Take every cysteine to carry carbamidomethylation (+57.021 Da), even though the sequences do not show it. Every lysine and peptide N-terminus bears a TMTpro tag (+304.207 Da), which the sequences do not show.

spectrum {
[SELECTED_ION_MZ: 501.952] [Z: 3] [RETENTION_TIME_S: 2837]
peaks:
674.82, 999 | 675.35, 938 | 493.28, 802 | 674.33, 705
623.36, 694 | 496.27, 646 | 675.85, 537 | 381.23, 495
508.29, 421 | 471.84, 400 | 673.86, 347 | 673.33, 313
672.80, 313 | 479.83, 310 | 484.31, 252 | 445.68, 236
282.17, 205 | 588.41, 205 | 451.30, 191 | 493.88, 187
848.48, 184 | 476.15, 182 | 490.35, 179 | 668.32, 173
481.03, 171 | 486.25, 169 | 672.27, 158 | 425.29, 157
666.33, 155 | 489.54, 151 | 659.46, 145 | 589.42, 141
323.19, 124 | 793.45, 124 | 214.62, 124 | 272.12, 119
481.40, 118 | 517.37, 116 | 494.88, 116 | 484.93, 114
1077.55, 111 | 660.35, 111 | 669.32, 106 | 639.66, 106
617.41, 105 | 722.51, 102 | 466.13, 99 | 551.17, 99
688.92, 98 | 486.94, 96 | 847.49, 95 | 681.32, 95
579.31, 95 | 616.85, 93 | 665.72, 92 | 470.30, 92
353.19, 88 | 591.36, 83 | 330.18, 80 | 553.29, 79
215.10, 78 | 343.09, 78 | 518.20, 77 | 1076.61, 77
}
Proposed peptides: {"VLAACGAERPR": "high"}
Calculated monoisotopic mass: 1502.8312 Da; Matched intensity: 13%; Cleavages seen: 8 of 10; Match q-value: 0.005; Source protein: ABC-type Fe3+-hydroxamate transport system, periplasmic component (KY5_1417c, A0A291Q4L5); Position in protein: 107-117; Organism: Streptomyces formicae
Peak labels:
215.10	y3 2+
272.12	y2
330.18	y9 3+ or b4 2+
343.09	y6 2+
496.27	precursor-H2O 3+
517.37	b2
551.17	y10 2+
588.41	b3
616.85	b9 2+
659.46	b4
665.72	b10 2+
1076.61	b8

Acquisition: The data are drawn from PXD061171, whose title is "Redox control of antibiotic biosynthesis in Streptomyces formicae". The specimen is from Streptomyces formicae. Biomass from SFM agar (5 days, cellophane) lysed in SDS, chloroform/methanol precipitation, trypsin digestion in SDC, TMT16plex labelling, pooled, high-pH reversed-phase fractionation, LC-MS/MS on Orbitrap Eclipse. The sample: material: whole-cell biomass; medium: SFM agar; time: 5 days growth. The protease used was trypsin. MS instrument: Orbitrap Eclipse | fragmentation: CID. Expect fragment mass errors of up to 0.5 m/z.